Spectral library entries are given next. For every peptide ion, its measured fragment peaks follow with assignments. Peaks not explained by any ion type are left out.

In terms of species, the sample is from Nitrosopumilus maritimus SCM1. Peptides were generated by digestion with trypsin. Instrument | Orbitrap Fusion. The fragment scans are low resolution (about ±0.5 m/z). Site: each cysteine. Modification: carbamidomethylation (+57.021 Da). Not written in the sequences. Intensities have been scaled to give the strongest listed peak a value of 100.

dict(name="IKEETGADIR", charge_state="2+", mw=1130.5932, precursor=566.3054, peak_list=[(175.1,6,"y1"),(242.2,17,"b2"),(288.2,92,"y2"),(371.3,12,"b3"),(500.3,4,"b4"),(509.8,39,"y9²⁺"),(531.3,13,"y5"),(557.3,8,"precursor-H2O²⁺"),(632.4,24,"y6"),(633.4,6,"y6 iso1"),(761.4,33,"y7"),(762.5,11,"y7 iso1"),(844.4,18,"b8"),(845.4,11,"b8 iso1"),(872.4,8,"y8-H2O"),(890.5,100,"y8"),(891.5,51,"y8 iso1"),(1018.5,6,"y9"),(1019.5,5,"y9 iso1")])
Assignment confidence: very strong, 99%

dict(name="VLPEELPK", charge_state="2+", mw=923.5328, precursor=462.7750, peak_list=[(129.2,12,"y1-H2O"),(147.2,9,"y1"),(185.2,87,"a2"),(213.2,26,"b2"),(226.3,7,"y2-H2O"),(227.1,15,"y2-NH3"),(244.2,33,"y2"),(356.8,97,"y6²⁺"),(357.3,62,"y3"),(486.3,14,"y4"),(487.3,4,"y4 iso1"),(615.4,16,"y5"),(616.4,6,"y5 iso1"),(712.5,100,"y6"),(713.4,47,"y6 iso1"),(825.5,9,"y7")])
Assignment confidence: very strong, 99%

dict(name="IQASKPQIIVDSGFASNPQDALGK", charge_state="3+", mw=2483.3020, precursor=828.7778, peak_list=[(204.2,32,"y2"),(242.2,46,"b2"),(313.2,14,"b3"),(388.4,16,"y4"),(433.8,23,"b8²⁺"),(490.3,15,"b9²⁺"),(503.3,20,"y5"),(625.5,13,"b6"),(728.5,100,"y7"),(729.5,46,"y7 iso1"),(753.5,13,"b7 or y15²⁺"),(842.5,30,"y8"),(843.5,15,"y8 iso1"),(866.6,38,"b8 or y17²⁺"),(929.5,78,"y9"),(1000.6,54,"y10"),(1001.6,37,"y10 iso1"),(1078.7,20,"b10"),(1079.7,16,"b10 iso1"),(1147.7,14,"y11"),(1204.7,31,"y12"),(1205.7,16,"y12 iso1"),(1291.7,19,"y13"),(1292.6,16,"y13 iso1"),(1337.8,14,"b13"),(1338.8,13,"b13 iso1"),(1406.7,24,"y14"),(1407.7,25,"y14 iso1")])
Assignment confidence: very strong, 99%

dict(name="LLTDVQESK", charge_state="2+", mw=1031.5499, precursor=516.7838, peak_list=[(129.2,6,"y1-H2O"),(147.1,3,"y1"),(199.2,72,"a2"),(217.1,2,"y2-NH3"),(227.2,23,"b2"),(234.2,9,"y2"),(328.3,4,"b3"),(345.2,6,"y3-H2O"),(363.3,7,"y3"),(473.3,3,"y4-H2O"),(474.3,5,"y4-NH3"),(491.3,9,"y4"),(507.8,13,"precursor-H2O²⁺"),(573.3,4,"y5-NH3"),(590.4,19,"y5"),(591.4,7,"y5 iso1"),(705.4,17,"y6"),(706.4,6,"y6 iso1"),(788.5,4,"y7-H2O"),(806.5,100,"y7"),(807.4,47,"y7 iso1"),(901.5,5,"y8-H2O"),(919.5,15,"y8"),(920.5,9,"y8 iso1")])
Assignment confidence: very strong, 99%

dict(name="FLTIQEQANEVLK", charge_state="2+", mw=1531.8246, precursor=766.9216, peak_list=[(129.1,26,"y1-H2O"),(147.1,32,"y1"),(233.2,74,"a2"),(261.1,55,"b2"),(344.3,67,"b3-H2O"),(359.2,22,"y3"),(362.2,64,"b3"),(457.4,29,"b4-H2O"),(520.9,26,"y9-H2O²⁺"),(673.3,33,"y6"),(784.5,23,"y7-NH3"),(801.5,46,"y7"),(930.5,99,"y8"),(1058.6,100,"y9"),(1059.6,52,"y9 iso1"),(1171.7,100,"y10"),(1172.6,59,"y10 iso1"),(1272.8,58,"y11")])
Assignment confidence: very strong, 99%